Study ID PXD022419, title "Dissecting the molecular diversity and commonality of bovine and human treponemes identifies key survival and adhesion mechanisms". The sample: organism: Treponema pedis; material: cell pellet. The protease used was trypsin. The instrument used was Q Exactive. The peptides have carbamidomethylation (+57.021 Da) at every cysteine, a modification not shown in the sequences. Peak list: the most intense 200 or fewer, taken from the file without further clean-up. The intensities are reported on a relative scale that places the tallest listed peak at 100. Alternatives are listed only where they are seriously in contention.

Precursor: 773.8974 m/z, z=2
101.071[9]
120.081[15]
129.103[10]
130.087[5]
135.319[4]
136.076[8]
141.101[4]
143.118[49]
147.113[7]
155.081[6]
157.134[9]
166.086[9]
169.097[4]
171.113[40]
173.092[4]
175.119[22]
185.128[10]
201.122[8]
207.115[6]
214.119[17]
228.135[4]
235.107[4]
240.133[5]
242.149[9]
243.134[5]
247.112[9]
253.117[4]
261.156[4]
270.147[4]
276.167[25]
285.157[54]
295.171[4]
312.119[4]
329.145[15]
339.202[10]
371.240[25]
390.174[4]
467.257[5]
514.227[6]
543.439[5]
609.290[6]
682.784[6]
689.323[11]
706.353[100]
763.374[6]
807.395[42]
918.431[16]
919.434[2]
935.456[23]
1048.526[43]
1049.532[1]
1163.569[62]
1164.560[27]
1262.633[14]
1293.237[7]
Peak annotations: 706.35 -> y6; 1163.57 -> y10; 285.16 -> b3; 143.12 -> a2; 1048.53 -> y9; 807.40 -> y7; 171.11 -> b2; 276.17 -> y2; 935.46 -> y8; 175.12 -> y1; 214.12 -> internal NV; 918.43 -> y8-NH3; 120.08 -> imm(F); 329.15 -> internal NVD; 1262.63 -> y11; 689.32 -> y6-NH3; 242.15 -> internal LQ; 101.07 -> imm(Q); 155.08 -> internal PG; 609.29 -> y5; 228.14 -> internal LN; 919.43 -> y8-NH3 iso1; 1049.53 -> y9 iso1
Candidate: GLNVDLQTPGFETR 0.99
Mods: none; Chemical formula: C67H107N19O23; Precursor error: +1.0 ppm; Intensity explained: 72%; Bond coverage: 10 of 13; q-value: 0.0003; Protein match: Chromosomal replication initiator protein DnaA (dnaA, S6A7Q6); Location: 279-292; Precursor neutral mass: 1545.780 Da; Order not shown by the fragments: G1-L2, G10-E12